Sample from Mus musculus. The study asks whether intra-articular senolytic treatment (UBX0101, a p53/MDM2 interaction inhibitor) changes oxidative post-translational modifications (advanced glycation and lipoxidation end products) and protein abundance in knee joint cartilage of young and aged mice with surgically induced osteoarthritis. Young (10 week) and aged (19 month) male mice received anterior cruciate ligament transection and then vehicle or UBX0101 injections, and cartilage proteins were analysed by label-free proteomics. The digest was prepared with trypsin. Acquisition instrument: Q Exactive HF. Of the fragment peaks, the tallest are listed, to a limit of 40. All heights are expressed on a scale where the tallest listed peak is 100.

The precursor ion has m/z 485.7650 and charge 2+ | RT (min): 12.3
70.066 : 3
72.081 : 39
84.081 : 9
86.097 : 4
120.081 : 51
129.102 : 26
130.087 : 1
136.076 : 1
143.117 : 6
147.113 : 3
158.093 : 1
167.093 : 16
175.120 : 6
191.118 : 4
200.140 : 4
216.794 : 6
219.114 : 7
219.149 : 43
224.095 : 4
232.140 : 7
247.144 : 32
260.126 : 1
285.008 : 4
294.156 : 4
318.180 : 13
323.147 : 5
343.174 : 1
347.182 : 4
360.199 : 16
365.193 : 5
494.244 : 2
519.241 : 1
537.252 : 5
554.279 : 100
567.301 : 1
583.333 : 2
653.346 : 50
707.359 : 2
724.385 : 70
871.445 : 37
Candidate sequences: {"VFAVH(cam)QGR": 0.90}
Mods: carbamidomethylation on H5 | Mass error: +1.0 ppm | Intensity explained: 84% | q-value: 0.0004 | Species: Mus musculus | Neutral mass: 969.515 Da | Residues whose order the peaks leave open: none
Peak assignments:
70.066 : 3 "n/a"
72.081 : 39 "Imm-V"
84.081 : 9 "n/a"
86.097 : 4 "n/a"
120.081 : 51 "Imm-F"
129.102 : 26 "n/a"
130.087 : 1 "n/a"
136.076 : 1 "n/a"
143.117 : 6 "n/a"
147.113 : 3 "n/a"
158.093 : 1 "y1-NH3+"
167.093 : 16 "n/a"
175.120 : 6 "y1+"
191.118 : 4 "int FA-CO"
200.140 : 4 "n/a"
216.794 : 6 "n/a"
219.114 : 7 "int FA"
219.149 : 43 "a2+"
224.095 : 4 "n/a"
232.140 : 7 "y2+"
247.144 : 32 "b2+"
260.126 : 1 "n/a"
285.008 : 4 "n/a"
294.156 : 4 "int VH(cam)"
318.180 : 13 "b3+"
323.147 : 5 "int H(cam)Q"
343.174 : 1 "y3-NH3+"
347.182 : 4 "n/a"
360.199 : 16 "y3+"
365.193 : 5 "int AVH(cam)"
494.244 : 2 "n/a"
519.241 : 1 "n/a"
537.252 : 5 "y4-NH3+"
554.279 : 100 "y4+"
567.301 : 1 "n/a"
583.333 : 2 "n/a"
653.346 : 50 "y5+"
707.359 : 2 "y6-NH3+"
724.385 : 70 "y6+"
871.445 : 37 "y7+"